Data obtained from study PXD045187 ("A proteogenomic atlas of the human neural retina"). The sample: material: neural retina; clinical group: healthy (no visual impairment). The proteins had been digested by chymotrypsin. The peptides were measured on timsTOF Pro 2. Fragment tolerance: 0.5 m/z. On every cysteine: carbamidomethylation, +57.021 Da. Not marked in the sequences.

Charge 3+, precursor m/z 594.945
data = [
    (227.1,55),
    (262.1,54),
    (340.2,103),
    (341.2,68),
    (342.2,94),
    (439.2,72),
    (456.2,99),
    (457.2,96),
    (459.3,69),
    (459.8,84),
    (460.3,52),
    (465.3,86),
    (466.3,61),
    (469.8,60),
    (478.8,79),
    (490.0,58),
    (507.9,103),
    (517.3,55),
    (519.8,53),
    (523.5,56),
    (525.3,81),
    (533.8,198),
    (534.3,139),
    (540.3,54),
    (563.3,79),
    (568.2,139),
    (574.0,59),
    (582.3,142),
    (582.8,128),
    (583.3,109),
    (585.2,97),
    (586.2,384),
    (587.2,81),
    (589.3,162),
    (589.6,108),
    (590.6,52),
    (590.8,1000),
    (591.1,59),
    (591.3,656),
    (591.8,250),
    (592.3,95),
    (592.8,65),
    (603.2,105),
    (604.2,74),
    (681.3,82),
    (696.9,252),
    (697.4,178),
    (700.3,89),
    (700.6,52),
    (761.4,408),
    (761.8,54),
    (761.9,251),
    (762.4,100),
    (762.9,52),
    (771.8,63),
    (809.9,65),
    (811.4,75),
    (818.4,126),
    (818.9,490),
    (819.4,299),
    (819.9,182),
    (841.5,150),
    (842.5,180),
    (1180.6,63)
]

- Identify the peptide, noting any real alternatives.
  THVKIFDPQNPDENE - 0.99

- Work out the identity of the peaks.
  262.1 -> y2, 465.3 -> b12+++, 469.8 -> b8++, 533.8 -> b9++, 585.2 -> y5-H2O, 586.2 -> y5-NH3, 587.2 -> y5-NH3 iso1, 589.3 -> prec-H2O+++, 590.8 -> b10++, 603.2 -> y5, 696.9 -> b12++, 700.3 -> y6-NH3, 761.4 -> b13++, 818.4 -> b14++, 841.5 -> b7 or y14++, 1180.6 -> b10